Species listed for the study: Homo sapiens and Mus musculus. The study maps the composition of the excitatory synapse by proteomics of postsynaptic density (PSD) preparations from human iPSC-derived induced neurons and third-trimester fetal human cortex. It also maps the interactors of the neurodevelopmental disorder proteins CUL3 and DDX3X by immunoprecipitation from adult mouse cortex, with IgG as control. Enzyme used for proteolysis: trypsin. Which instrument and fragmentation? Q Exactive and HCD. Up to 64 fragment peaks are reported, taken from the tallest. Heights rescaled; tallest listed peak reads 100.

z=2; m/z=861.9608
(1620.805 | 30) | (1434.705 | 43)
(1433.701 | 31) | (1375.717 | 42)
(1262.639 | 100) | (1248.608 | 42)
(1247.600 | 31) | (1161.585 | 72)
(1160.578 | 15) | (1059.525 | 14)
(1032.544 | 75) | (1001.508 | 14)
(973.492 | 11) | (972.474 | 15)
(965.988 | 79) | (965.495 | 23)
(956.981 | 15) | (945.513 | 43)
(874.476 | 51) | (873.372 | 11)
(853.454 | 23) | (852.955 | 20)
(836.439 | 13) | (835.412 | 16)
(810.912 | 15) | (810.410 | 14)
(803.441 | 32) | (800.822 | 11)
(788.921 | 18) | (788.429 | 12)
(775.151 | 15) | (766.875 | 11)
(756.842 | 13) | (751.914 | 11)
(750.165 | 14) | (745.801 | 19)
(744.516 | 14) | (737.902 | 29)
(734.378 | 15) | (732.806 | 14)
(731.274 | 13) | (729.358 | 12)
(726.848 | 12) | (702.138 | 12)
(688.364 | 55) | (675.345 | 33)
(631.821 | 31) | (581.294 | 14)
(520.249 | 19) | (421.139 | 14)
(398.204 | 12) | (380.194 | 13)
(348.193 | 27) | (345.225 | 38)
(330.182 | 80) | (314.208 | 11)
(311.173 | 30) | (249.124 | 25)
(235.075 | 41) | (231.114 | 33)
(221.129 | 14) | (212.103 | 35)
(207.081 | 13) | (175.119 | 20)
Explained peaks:
m/z 175.119: y1 +R
m/z 345.225: y3 +AV
m/z 675.345: y6 +NTD
m/z 803.441: y7 +K
m/z 874.476: y8 +A
m/z 945.513: y9 +A
m/z 1032.544: y10 +S
m/z 1161.585: y11 +E
m/z 581.294: y11^2
m/z 1262.639: y12 +T
m/z 631.821: y12^2
m/z 1375.717: y13 +L
m/z 688.364: y13^2
m/z 737.902: y14^2 +V
m/z 788.429: y15^2 +T
m/z 249.124: b2 +FT
m/z 348.193: b3 +V
m/z 231.114: b2-H2O
m/z 330.182: b3-H2O
m/z 221.129: a2
m/z 852.955: prec-H2O^2
m/z 314.208: internal TVL
m/z 853.454: prec-H2O^2 13C
Rank 1: FTVLTESAAKNTDAVR
Estimated probability: 99%
Next best: n/a
Modified residues: none
Calculated mass: 1721.8948 Da
Error: +7.1 ppm
Share of listed intensity explained: 52%
Backbone bonds with an ion: 12 of 15
Precursor neutral mass: 1721.907 Da
Probably mixed in: M(+15.99)SGEC(+57.02)APNVSVSVSTSHTTISGGGSR, charge 3, m/z 861.06; its peaks: b2 235.075, b4 421.139, y6 520.249, y8 734.378, y11 1059.525, y13 1247.600, y15 1433.701